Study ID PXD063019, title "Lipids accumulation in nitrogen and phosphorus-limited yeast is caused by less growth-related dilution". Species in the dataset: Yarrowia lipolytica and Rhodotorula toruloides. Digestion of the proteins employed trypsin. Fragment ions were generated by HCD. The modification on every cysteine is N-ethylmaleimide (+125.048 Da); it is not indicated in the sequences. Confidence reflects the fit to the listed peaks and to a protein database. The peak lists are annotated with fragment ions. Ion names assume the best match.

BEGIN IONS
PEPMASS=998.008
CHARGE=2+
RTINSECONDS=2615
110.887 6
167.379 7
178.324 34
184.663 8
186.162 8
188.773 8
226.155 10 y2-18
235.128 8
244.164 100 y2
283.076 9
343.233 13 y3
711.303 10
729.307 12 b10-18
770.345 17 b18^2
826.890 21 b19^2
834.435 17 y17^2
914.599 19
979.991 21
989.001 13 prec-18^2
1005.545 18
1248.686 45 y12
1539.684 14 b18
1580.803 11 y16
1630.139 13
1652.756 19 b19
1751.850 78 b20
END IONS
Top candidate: GAGAASGSSTPSGHSVEVLVPK (fairly confident, 90%)
Modified residues: none
Chemical formula: C84H139N25O31
Calculated monoisotopic mass: 1994.0069 Da
Bond coverage: 6 of 21
Neutral mass: 1994.001 Da